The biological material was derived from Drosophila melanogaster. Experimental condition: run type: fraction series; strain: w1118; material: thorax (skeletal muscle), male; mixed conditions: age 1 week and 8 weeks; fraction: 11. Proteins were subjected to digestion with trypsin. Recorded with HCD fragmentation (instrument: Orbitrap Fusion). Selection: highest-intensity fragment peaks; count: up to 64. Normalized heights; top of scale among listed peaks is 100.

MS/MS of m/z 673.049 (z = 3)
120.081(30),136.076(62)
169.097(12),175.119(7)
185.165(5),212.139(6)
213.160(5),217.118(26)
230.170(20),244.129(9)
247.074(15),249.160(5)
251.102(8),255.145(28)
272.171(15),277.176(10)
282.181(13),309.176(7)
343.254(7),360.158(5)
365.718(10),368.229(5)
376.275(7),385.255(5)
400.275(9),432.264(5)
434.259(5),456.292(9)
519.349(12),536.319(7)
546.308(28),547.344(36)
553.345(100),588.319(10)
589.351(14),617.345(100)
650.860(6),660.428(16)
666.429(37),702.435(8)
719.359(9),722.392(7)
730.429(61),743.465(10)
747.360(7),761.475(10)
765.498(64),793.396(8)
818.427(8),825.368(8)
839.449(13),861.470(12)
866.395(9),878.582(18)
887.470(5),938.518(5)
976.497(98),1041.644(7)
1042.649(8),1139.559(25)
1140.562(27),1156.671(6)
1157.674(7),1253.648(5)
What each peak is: 175.119 y1 | 272.171 y2 | 385.255 y3 | 456.292 y4 | 553.345 y5 | 277.176 y5++ | 666.429 y6 | 765.498 y7 | 878.582 y8 | 1041.644 y9 | 1156.671 y10 | 432.264 b2 | 546.308 b3 | 617.345 b4 | 730.429 b5 | 861.470 b6 | 976.497 b7 | 1139.559 b8 | 255.145 y2-NH3 | 368.229 y3-NH3 | 536.319 y5-NH3 | 589.351 a4 | 702.435 a5 | 169.097 int PA | 185.165 int IV-CO | 213.160 int IV | 247.074 int MD | 282.181 int LPA | 360.158 int IMD | 136.076 imm(Y) | 230.170 tag ion | 1042.649 y9 13C | 1140.562 b8 13C | 1157.674 y10 13C
Best candidate: [TMT6plex]-TTNAIMDYIVLPALPR
ID confidence: 0.99
Matched intensity: 73%
Bond coverage: 14 of 15
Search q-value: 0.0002
Observed mass: 2016.125 Da
Order taken from the database: T1-T2